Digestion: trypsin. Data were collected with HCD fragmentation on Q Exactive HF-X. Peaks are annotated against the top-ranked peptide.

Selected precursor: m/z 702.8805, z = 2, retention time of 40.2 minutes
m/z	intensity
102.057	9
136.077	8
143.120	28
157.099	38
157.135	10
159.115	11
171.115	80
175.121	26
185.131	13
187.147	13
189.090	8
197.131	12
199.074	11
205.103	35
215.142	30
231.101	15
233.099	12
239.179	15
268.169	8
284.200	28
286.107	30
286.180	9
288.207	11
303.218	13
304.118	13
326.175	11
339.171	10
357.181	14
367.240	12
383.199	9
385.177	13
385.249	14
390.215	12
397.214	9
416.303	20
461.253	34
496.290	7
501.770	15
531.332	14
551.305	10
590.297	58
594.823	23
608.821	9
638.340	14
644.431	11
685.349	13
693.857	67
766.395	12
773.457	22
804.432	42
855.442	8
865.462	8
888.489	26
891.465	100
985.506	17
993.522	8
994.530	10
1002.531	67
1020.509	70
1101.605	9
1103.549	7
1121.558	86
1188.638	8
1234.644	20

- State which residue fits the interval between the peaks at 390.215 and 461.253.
  Gap of 71.038 observed, consistent with residue mass 71.037 for alanine (A).

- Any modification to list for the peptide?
  Negative.

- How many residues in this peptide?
  Length: 13 residues.

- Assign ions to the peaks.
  {"Imm-E": 102.057, "a2": 143.120, "internal AL-CO": 157.135, "b2": 171.115, "y1": 175.121, "internal AL": 185.131, "internal LT-CO": 187.147, "internal ST": 189.090, "internal LT-H2O": 197.131, "internal LT": 215.142, "internal TE": 231.101, "internal ALT-H2O": 268.169, "b3": 284.200, "internal ALT": 286.180, "b4-H2O": 367.240, "b4": 385.249, "y3": 390.215, "y4": 461.253, "y5": 590.297, "y11-H2O++": 608.821, "y7": 804.432, "y8": 891.465, "y9": 1020.509, "y10-H2O": 1103.549, "y10": 1121.558, "y11": 1234.644}

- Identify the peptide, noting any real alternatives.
  VALTESTIEANTR - 99%
Further peaks fit a co-eluting peptide: ESSVNDEIDKLR/2 at m/z 702.86, with y2 288.207, b3 304.118, y3 416.303, y4 531.332, y6 773.457, y7 888.489, y8 1002.531, y9 1101.605, y10 1188.638